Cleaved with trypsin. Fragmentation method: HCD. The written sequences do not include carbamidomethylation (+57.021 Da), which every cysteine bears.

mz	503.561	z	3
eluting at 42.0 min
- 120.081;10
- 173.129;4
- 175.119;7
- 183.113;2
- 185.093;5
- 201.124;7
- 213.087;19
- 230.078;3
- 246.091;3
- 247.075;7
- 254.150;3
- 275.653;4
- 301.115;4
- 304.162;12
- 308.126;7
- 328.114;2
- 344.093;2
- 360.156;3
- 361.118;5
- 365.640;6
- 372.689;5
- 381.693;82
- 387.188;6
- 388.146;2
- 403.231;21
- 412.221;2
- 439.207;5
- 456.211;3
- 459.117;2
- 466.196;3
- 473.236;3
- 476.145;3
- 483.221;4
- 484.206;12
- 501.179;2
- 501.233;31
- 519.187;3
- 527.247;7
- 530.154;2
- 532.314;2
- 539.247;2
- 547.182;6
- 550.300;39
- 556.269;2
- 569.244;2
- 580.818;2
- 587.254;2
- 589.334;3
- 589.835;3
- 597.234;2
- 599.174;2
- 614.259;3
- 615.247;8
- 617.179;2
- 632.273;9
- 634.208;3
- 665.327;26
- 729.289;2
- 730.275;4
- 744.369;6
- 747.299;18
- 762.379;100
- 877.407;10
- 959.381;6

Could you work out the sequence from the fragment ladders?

With m/z 503.561 and charge 3+, the precursor has a neutral mass of 1507.661 Da.

y series, C-terminal residue first, counted from water plus a proton (19.018):
y1 175.119: +156.101 = R
y2 304.162: +129.043 = E
y3 403.231: +99.069 = V
y4 550.300: +147.069 = F
y5 665.327: +115.027 = D
y6 762.379: +97.052 = P
y7 877.407: +115.028 = D
From the last y ion to the intact peptide (MH+): 631.26 = a stretch that the mass alone does not identify

Start at 1.007 (a proton) and follow the b series from the N-terminus:
b2 201.124: +200.117 = a gap that may be L/I + S, or T + V (this step gives no order)
b(n) 387.188: +186.064 = a gap that may be W, or A + D, or E + G (this step gives no order)
b(n) 501.233: +114.045 = N
b(n) 632.273: +131.040 = M
b(n) 747.299: +115.026 = D
b(n) 959.381: +212.082 = a gap that may be D + P (this step gives no order)

These steps get as far as (200.117 Da)(186.064 Da)NMDPDFVER, leaving the gaps open.

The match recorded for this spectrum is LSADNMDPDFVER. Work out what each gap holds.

200.117 = LS (calculated 200.116)
186.064 = AD (calculated 186.064)
Its calculated mass is 1507.661 Da, and the precursor gives 1507.661.

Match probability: 0.99
Peak assignments:
175.119 → y1
304.162 → y2
403.231 → y3
550.300 → y4
275.653 → y4 2+
665.327 → y5
762.379 → y6
381.693 → y6 2+
877.407 → y7
439.207 → y7 2+
201.124 → b2
387.188 → b4
501.233 → b5
632.273 → b6
747.299 → b7
959.381 → b9
744.369 → y6-H2O
372.689 → y6-H2O 2+
183.113 → b2-H2O
254.150 → b3-H2O
483.221 → b5-H2O
484.206 → b5-NH3
614.259 → b6-H2O
615.247 → b6-NH3
729.289 → b7-H2O
730.275 → b7-NH3
173.129 → a2
473.236 → a5
185.093 → internal DP-CO
213.087 → internal DP
230.078 → internal DN
246.091 → internal NM
247.075 → internal MD
301.115 → internal ADN
328.114 → internal DPD
360.156 → internal PDF
361.118 → internal DNM
388.146 → internal SADN
476.145 → internal DNMD
120.081 → F immonium